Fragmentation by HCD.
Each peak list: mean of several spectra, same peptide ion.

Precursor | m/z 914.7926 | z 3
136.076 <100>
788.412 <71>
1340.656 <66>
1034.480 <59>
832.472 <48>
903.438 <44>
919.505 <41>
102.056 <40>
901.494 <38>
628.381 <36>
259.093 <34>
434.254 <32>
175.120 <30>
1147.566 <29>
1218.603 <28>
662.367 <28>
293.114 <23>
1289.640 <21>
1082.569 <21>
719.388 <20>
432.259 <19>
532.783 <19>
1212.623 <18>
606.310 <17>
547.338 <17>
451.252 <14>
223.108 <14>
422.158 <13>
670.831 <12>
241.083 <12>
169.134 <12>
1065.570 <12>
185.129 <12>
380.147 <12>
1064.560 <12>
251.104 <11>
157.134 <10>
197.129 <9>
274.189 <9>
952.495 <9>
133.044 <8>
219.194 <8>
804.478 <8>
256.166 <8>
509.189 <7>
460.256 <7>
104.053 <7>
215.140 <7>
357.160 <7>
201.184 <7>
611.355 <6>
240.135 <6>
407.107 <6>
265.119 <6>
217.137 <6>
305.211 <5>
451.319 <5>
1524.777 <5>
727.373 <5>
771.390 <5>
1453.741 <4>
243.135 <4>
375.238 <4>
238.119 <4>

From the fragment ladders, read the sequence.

The precursor appears at m/z 914.7926 with charge 3+; its neutral mass is 2741.356 Da.

Here is the y series, read from the C-terminus and starting from water plus a proton (19.018):
y1 175.120: +156.102 = R
y2 274.189: +99.069 = V
y3 375.238: +101.049 = T
y4 432.259: +57.021 = G
y6 628.381: +196.122 = a gap that could be P + V
y 788.412: +160.031 = a gap that could be C + G
y 903.438: +115.026 = D
y 1034.480: +131.042 = M
y 1147.566: +113.086 = L/I
y 1218.603: +71.037 = A
y 1289.640: +71.037 = A
Between the last y ion and the whole peptide (MH+): 1452.72 = an unassigned stretch

b ladder from the N-terminus, baseline proton = 1.007:
b1 434.254: +433.247 = E with the terminal +304.21
b2 547.338: +113.084 = L/I
b3 662.367: +115.029 = D
b4 719.388: +57.021 = G
b5 832.472: +113.084 = L/I
b6 919.505: +87.033 = S
b7 1082.569: +163.064 = Y
b9 1340.656: +258.087 = perhaps E + E
b10 1453.741: +113.085 = L/I
b11 1524.777: +71.036 = A

Result: [+304.2054]-ELDGLSY<gap 258.087>LAALMD<gap 160.031><gap 196.122>GTVR, incomplete where a mass is shown. L stands for leucine or isoleucine, which have the same mass.

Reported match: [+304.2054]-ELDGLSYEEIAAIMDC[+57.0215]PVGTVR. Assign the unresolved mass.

Gap 258.087 -> EE (258.085)
Gap 160.031 -> C[+57.0215] (160.031)
Gap 196.122 -> PV (196.121)
Peptide mass: 2741.356 Da (calculated).

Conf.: 99%
Identified fragments:
175.120 → y1
274.189 → y2
375.238 → y3
432.259 → y4
628.381 → y6
788.412 → y7
903.438 → y8
1034.480 → y9
1147.566 → y10
1218.603 → y11
1289.640 → y12
434.254 → b1
547.338 → b2
662.367 → b3
719.388 → b4
832.472 → b5
919.505 → b6
1082.569 → b7
1340.656 → b9
1453.741 → b10
1524.777 → b11
611.355 → y6-NH3
771.390 → y7-NH3
901.494 → b6-H2O
1064.560 → b7-H2O
804.478 → a5
157.134 → int IA-CO
169.134 → int PV-CO
185.129 → int IA
197.129 → int PV
215.140 → int EI-CO
223.108 → int SY-CO
241.083 → int EE-H2O
243.135 → int EI
251.104 → int SY
256.166 → int IAA
259.093 → int EE
265.119 → int YE-CO
293.114 → int YE
357.160 → int C[+57.0215]PV
380.147 → int SYE
407.107 → int MDC[+57.0215]
422.158 → int YEE
509.189 → int SYEE
102.056 → immonium E
104.053 → immonium M
133.044 → immonium C(cam)
136.076 → immonium Y
305.211 → cleaved tag
1065.570 → b7-H2O 13C